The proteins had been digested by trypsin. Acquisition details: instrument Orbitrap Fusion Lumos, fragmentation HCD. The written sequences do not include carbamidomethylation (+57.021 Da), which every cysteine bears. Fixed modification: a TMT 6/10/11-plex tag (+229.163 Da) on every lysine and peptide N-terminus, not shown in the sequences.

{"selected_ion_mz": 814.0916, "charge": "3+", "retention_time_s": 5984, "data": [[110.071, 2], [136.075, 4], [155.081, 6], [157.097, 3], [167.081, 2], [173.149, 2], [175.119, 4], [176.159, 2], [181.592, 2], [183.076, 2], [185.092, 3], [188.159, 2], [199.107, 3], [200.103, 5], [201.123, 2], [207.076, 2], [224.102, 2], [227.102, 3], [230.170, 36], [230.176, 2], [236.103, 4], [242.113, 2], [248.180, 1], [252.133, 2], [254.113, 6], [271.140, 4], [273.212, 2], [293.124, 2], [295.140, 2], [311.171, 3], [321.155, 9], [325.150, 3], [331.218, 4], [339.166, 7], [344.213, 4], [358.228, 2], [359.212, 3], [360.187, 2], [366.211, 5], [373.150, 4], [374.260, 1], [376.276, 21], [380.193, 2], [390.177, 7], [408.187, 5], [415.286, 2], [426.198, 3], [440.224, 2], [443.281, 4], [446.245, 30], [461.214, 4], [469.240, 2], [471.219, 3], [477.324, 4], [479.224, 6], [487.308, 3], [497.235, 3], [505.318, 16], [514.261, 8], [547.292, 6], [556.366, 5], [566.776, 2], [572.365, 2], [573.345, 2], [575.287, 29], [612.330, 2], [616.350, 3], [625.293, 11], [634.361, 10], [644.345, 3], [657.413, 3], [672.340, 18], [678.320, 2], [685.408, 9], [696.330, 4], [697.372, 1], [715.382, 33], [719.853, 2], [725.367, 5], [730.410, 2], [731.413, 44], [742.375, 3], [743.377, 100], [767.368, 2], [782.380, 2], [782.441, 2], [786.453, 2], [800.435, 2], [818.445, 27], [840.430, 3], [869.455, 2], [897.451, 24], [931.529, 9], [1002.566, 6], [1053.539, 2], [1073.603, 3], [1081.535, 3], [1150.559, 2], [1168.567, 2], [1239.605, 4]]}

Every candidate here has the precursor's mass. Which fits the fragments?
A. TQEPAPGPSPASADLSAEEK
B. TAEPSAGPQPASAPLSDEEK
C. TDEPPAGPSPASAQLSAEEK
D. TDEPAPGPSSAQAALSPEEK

Chosen: D (TDEPAPGPSSAQAALSPEEK).

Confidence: 99%
Labelled peaks: 376.276: y1 +K; 505.318: y2 +E; 634.361: y3 +E; 731.413: y4 +P; 366.211: y4^2; 818.445: y5 +S; 931.529: y6 +L; 1002.566: y7 +A; 1073.603: y8 +A; 331.218: b1 +T; 446.245: b2 +D; 575.287: b3 +E; 672.340: b4 +P; 743.377: b5 +A; 840.430: b6 +P; 897.451: b7 +G; 1081.535: b9 +PS; 1168.567: b10 +S; 1239.605: b11 +A; 487.308: y2-H2O; 616.350: y3-H2O; 800.435: y5-H2O; 725.367: b5-H2O; 1150.559: b10-H2O; 547.292: a3; 644.345: a4; 715.382: a5; 869.455: a7; 1053.539: a9; 155.081: PG internal; 157.097: PS-CO internal; 167.081: PS-H2O internal; 185.092: PS internal; 199.107: EP-CO internal; 200.103: AQ internal; 201.123: LS internal; 224.102: GPS-H2O internal; 227.102: EP internal; 242.113: GPS internal; 252.133: PGP internal; 271.140: AQA internal; 339.166: PGPS internal; 426.198: PGPSS internal; 471.219: PSSAQ internal; 497.235: PGPSSA internal; 230.170: cleaved tag